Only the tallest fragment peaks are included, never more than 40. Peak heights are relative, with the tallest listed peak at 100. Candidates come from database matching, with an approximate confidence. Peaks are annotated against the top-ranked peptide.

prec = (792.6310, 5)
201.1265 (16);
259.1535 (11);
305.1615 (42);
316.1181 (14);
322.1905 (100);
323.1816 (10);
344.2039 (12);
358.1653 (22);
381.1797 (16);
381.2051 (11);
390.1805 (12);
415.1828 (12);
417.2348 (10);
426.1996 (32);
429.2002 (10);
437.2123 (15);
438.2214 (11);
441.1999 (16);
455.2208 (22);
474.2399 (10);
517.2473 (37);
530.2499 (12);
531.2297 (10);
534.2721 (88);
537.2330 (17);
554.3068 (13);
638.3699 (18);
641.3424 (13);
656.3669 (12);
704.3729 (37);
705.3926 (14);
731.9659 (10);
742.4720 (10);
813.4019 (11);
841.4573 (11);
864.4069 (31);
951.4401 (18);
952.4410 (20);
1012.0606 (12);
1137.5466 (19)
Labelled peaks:
mz,ion
322.1905,y2
437.2123,y3
534.2721,y4
704.3729,y6
864.4069,y7
951.4401,y8
1137.5466,y10
305.1615,y2-NH3
517.2473,y4-NH3
426.1996,b4-H2O
201.1265,a2
316.1181,internal EDA
358.1653,internal IED
415.1828,internal EDAV
429.2002,internal IEDA
531.2297,internal LQEC[Carbamidomethyl]
952.4410,y8 M+1
Likeliest peptide: DINTIEDAVKLLQEC[Carbamidomethyl]KKIIVLTGAGVSVSC[Carbamidomethyl]GIPDFR (confidence 60%)
Neutral mass: 3958.119 Da

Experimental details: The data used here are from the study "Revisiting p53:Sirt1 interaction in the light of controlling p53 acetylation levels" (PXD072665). The specimen is from Homo sapiens. Recorded for this sample: material: recombinant Sirt1; treatment: DSBU cross-linking; extract: AspN and trypsin digest. The enzyme used for digestion was trypsin.